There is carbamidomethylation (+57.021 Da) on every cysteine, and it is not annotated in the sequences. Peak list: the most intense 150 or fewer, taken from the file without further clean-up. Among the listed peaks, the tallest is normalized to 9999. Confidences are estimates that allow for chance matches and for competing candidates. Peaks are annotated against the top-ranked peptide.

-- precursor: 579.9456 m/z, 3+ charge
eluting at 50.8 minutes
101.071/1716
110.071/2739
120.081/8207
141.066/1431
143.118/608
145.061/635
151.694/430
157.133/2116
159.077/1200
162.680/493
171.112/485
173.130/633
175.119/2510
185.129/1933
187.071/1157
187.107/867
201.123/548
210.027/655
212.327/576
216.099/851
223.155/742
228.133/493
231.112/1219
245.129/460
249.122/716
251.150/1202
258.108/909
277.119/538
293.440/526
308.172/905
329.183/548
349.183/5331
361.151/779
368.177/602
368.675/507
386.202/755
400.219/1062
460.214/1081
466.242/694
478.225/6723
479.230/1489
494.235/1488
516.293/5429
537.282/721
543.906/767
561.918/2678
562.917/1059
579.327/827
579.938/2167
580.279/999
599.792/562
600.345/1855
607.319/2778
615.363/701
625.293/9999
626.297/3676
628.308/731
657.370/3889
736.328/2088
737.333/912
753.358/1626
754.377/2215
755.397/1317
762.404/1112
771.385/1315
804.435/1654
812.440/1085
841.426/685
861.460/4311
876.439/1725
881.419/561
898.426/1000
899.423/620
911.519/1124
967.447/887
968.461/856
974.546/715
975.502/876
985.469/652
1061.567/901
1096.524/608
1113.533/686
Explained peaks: 175.119 y1, 349.183 y3, 478.225 y4, 625.293 y5, 753.358 y6, 187.071 b2, 258.108 b3, 494.235 b5, 607.319 b6, 841.426 b8, 985.469 b10, 1113.533 b11, 460.214 y4-H2O, 736.328 y6-NH3, 368.177 y6-H2O^2, 159.077 a2, 466.242 a5, 579.327 a6, 143.118 internal AV-CO, 145.061 internal SG, 171.112 internal AV, 216.099 internal SQ, 223.155 internal HL-CO, 249.122 internal FE-CO, 251.150 internal HL, 277.119 internal FE, 308.172 internal AVH, 101.071 imm(Q), 110.071 imm(H), 120.081 imm(F), 368.675 y6-H2O^2 13C, 479.230 y4 13C, 626.297 y5 13C, 737.333 y6-NH3 13C
Best match: ADAVHLFSGSQFESSR
Certainty: very high
Modifications: none | Chemical formula: C75H112N22O26 | Theoretical neutral mass: 1736.8118 Da | Error: +1.8 ppm | Cleavages seen: 10 of 15 | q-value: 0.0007 | Order taken from the database: A1-D2, V4-H5, F7-S8, G9-S10
Probably co-isolated: VSIGFGPTINR/2 at m/z 580.83, with 187.107 b2, 600.345 y5, 657.370 y6, 804.435 y7, 861.460 y8, 974.546 y9, 1061.567 y10

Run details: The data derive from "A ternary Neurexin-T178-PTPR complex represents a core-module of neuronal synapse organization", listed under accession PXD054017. The study covers Mus musculus and Rattus norvegicus. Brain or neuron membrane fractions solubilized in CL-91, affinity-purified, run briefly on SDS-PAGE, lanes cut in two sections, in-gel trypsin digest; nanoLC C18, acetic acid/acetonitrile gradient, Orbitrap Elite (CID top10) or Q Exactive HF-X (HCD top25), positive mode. The sample: genotype: T178B knockdown (shRNA); treatment: affinity purification with anti-PTPRS; method: Q Exactive HF-X, HCD top25. The peptides result from digestion with trypsin.